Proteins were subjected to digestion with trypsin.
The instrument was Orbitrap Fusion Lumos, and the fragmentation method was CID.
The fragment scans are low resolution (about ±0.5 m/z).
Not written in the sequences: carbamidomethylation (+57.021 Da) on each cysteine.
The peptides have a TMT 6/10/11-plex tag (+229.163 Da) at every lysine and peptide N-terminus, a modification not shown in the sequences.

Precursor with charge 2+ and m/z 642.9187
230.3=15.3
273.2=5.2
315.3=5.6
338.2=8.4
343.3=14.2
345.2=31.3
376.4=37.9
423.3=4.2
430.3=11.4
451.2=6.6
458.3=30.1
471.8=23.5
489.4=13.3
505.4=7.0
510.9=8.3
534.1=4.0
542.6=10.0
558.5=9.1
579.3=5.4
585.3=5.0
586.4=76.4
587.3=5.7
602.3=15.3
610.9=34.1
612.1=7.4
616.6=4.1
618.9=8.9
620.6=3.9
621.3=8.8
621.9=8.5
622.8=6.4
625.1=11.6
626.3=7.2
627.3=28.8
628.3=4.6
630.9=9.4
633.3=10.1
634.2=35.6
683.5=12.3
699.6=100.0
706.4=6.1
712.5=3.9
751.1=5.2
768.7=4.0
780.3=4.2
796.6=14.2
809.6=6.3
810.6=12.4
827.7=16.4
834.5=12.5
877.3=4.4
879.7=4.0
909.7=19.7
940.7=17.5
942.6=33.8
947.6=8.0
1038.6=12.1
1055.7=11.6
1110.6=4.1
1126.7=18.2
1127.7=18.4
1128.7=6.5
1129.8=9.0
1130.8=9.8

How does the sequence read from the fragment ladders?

Converting the precursor at m/z 642.9187 (2+) to neutral mass gives 1283.823 Da.

y ladder, starting at 19.018 for water plus a proton, read from the C-terminus:
y1 376.4: +357.4 = K(+229.16)
y2 489.4: +113.0 = L/I
y4 699.6: +210.2 = perhaps L/I + P (order unknown)
y5 827.7: +128.1 = Q
y6 940.7: +113.0 = L/I
From the last y ion up to MH+: 344.1 = D with the terminal +229.16

b ladder (N-terminus first), start = proton (1.007):
b1 345.2: +344.2 = D with the terminal +229.16
b2 458.3: +113.1 = L/I
b3 586.4: +128.1 = Q
b4 683.5: +97.1 = P
b5 796.6: +113.1 = L/I
b6 909.7: +113.1 = L/I
The gap from the last b ion to the whole peptide (MH+, less water) is 357.1, which corresponds to K(+229.16)

Match = DIQPLIK, mass (calc.) = 1283.822 Da. The masses do not tell L from I, so that choice is not read from the ladders.

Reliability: fairly confident
Close rivals: DLQPLLK (doubtful)
Interpreted peaks (top candidate):
* 345.2 = b1
* 376.4 = y1
* 430.3 = a2
* 458.3 = b2
* 489.4 = y2
* 558.5 = a3
* 586.4 = b3
* 587.3 = b3 M+1
* 634.2 = prec-H2O(2+)
* 683.5 = b4
* 699.6 = y4
* 796.6 = b5
* 809.6 = y5-H2O
* 810.6 = y5-NH3
* 827.7 = y5
* 909.7 = b6
* 940.7 = y6